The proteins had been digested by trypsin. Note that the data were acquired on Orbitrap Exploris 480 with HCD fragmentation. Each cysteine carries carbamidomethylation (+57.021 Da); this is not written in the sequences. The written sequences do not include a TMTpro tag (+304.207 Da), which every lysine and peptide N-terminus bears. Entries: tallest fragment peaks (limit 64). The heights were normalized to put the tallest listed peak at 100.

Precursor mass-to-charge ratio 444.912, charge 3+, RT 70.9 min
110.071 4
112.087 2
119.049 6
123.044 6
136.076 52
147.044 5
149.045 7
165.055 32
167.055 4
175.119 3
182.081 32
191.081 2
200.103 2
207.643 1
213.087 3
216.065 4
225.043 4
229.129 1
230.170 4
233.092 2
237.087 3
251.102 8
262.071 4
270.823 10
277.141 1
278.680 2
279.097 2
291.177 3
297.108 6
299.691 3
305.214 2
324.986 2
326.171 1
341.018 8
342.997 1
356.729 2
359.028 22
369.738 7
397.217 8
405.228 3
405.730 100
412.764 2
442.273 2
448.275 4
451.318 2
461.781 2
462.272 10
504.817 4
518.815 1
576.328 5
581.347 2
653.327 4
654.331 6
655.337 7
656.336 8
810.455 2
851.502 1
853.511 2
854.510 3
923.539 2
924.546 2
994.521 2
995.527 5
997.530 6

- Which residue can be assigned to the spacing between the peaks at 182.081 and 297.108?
  The interval measures 115.027 and matches aspartate (D), residue mass 115.027.

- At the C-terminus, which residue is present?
  Tyrosine, i.e. Y.

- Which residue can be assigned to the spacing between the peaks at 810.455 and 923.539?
  The gap is 113.084, which matches leucine or isoleucine (L/I), residue mass 113.084.

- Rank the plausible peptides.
  - HRPDLIDY: probable

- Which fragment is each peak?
  imm(H) (110.071), imm(R-NH3) (112.087), imm(Y) (136.076), y1 (182.081), internal PD (213.087), y2-H2O (279.097), b2-NH3^2 (291.177), y2 (297.108), b2^2 (299.691), cleaved tag (305.214), internal PDL (326.171), b4-NH3^2 (397.217), b4^2 (405.730), b1 (442.273), b5^2 (462.272), b6^2 (518.815), b7^2 (576.328), b2-NH3 (581.347), b4 (810.455), b5 (923.539)

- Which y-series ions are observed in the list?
  y1 and y2.

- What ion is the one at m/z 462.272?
  The ion at m/z 462.272 is b5^2, corresponding to the first 5 residues (HRPDL), charge 2+.

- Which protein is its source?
  Alpha-actinin-2 (ACTN2, P35609), residues 193 to 200; the same sequence is also encoded elsewhere (other genes: 2).

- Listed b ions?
  b1, b2, b4, b5, b6 and b7.